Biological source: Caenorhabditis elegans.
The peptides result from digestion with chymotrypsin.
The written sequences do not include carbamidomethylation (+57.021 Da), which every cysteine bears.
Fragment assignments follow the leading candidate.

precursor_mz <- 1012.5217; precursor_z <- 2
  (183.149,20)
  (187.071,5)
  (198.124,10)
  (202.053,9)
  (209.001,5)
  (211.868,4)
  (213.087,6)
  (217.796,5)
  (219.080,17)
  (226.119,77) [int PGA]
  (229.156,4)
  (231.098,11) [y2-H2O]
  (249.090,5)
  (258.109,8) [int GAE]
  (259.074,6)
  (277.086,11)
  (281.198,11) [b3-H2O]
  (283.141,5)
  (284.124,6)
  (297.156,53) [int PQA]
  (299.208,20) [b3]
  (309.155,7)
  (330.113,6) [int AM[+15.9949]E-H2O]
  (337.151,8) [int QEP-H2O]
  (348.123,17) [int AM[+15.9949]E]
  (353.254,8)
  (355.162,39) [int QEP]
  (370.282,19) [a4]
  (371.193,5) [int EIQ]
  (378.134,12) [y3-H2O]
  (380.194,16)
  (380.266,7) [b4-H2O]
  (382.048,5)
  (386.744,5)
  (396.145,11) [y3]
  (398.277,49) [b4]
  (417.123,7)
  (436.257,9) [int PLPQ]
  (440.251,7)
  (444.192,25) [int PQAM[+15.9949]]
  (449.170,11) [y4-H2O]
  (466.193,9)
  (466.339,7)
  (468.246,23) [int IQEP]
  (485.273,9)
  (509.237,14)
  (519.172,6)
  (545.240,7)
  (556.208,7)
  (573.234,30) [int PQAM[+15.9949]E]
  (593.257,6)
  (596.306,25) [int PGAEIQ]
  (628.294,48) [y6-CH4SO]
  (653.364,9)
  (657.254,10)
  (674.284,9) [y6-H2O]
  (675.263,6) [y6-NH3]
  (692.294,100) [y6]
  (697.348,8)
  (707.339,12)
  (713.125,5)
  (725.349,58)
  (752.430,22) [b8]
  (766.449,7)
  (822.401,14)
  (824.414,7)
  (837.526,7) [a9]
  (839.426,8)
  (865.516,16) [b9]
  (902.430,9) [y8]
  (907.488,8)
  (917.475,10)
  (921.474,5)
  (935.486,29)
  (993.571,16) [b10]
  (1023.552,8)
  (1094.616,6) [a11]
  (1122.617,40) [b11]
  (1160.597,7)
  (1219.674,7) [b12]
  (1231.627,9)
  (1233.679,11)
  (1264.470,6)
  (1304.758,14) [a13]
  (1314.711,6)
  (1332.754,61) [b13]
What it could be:
- KAVVPGAEIQEPLPQAM[+15.9949]ET - 99%
PTMs: oxidation on M17
Theoretical neutral mass: 2023.0296 Da
Precursor mass error: -0.4 ppm
Share of listed intensity explained: 64%
Bond coverage: 9 of 18
Protein: Peptidyl-prolyl cis-trans isomerase E (cyn-13, Q9U2S6)
Species: Caenorhabditis elegans
Observed mass: 2023.029 Da
Peptide ends: one end was not made by the enzyme
Order not shown by the fragments: K1-V3, P5-E8, P14-A16, M17-T19